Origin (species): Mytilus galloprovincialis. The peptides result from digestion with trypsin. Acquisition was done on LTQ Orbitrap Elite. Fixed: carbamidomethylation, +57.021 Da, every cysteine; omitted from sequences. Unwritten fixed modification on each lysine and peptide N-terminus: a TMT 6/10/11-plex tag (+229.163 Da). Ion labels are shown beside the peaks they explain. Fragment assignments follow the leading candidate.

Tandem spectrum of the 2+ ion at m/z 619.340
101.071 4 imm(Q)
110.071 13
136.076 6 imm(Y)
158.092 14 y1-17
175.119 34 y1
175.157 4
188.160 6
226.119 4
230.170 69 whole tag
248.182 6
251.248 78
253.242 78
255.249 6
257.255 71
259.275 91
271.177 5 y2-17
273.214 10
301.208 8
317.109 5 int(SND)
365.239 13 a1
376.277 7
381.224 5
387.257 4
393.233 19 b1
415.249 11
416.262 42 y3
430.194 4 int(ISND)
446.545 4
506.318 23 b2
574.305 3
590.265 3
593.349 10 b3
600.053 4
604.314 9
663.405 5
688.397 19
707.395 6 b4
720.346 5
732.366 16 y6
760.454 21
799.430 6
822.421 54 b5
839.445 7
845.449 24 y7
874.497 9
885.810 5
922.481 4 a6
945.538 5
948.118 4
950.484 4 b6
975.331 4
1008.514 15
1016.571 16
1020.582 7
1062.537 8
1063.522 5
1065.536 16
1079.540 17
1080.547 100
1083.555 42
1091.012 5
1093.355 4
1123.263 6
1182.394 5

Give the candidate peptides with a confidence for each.
#1 YISNDQIR (prob. 99%)

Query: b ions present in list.
b1, b2, b3, b4, b5 and b6.

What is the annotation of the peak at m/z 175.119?
The annotation at m/z 175.119 is y1, which stands for the last residue (R), charge 1+.

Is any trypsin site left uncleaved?
None were missed.